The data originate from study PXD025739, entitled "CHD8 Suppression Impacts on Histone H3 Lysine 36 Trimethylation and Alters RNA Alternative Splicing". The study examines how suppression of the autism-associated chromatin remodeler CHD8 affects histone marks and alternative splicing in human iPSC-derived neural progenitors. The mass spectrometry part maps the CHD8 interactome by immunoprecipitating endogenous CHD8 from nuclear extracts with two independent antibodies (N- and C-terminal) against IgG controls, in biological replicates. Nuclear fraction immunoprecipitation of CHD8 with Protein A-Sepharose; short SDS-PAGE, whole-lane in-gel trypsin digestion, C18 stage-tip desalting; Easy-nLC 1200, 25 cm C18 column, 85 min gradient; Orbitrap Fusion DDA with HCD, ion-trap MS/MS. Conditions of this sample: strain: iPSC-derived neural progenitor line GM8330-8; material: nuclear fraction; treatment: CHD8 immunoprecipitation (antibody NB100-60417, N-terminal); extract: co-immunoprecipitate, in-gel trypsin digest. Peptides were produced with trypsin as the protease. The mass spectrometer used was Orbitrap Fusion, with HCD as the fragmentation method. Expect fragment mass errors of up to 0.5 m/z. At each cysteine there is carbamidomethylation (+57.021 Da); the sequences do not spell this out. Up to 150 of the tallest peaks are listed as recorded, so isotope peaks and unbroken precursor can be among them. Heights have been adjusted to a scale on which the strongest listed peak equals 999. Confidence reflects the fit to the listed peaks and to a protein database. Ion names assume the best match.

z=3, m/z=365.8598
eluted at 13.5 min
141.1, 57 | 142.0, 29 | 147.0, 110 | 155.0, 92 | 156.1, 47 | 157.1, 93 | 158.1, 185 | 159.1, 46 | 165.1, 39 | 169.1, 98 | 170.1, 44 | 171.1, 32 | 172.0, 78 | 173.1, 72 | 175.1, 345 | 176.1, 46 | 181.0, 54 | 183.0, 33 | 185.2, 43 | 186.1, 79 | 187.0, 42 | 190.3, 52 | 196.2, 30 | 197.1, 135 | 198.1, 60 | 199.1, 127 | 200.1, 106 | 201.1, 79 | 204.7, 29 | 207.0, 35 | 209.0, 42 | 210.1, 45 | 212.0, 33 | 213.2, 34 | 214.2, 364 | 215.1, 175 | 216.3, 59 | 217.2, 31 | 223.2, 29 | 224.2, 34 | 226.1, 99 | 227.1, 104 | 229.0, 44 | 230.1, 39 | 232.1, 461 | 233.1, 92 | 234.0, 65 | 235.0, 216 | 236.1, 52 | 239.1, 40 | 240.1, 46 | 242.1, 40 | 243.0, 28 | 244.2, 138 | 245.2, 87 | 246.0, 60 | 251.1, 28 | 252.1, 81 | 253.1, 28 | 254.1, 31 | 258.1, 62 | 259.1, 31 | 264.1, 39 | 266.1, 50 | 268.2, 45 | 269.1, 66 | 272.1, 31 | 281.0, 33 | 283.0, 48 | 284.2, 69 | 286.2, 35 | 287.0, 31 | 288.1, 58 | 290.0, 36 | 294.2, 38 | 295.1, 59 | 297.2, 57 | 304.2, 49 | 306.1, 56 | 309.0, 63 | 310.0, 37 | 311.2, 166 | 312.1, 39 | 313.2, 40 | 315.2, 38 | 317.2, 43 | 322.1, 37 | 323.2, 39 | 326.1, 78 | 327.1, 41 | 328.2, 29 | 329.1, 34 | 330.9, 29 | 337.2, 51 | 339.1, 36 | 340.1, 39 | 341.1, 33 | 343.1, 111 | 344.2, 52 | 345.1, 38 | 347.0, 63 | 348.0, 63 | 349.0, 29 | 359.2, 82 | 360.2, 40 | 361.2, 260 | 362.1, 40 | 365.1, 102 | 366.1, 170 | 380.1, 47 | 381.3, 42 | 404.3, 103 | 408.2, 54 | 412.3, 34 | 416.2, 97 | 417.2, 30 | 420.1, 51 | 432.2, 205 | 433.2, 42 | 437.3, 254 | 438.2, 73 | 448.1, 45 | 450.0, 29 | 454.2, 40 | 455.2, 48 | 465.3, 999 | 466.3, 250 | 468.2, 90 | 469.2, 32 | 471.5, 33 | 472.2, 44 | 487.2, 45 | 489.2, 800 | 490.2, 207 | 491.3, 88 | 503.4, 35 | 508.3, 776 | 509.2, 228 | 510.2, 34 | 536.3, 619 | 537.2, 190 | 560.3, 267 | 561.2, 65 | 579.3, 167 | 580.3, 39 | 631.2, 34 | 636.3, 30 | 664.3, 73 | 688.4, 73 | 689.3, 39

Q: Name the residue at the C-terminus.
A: It is arginine (R).

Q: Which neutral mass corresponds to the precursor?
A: M = (m/z − 1.00728) × 3 = 1094.558 Da.

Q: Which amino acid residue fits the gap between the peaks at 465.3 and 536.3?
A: Between the peaks lies a gap of 71.0, matching alanine (A), for which the residue mass is 71.0.

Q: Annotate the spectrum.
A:
157.1  y1-H2O
158.1  y1-NH3
175.1  y1
197.1  b2-NH3
214.2  b2
232.1  y2
311.2  b3
361.2  y3
362.1  y3 isotope
432.2  y4
433.2  y4 isotope
437.3  a5
465.3  b5
466.3  b5 isotope
489.2  y5
490.2  y5 isotope
536.3  b6
537.2  b6 isotope
560.3  y6
561.2  y6 isotope

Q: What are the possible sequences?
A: RGPPGAAGAEGR
How sure: 0.99

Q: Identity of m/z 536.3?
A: mz=536.3; ion=b6; description=the first 6 residues (RGPPGA), charge 1+

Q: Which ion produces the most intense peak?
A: For m/z 465.3, the assignment is b5: the first 5 residues (RGPPG), charge 1+.

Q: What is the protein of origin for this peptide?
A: Collagen alpha-1(XI) chain (COL11A1, P12107), residues 1362 to 1373.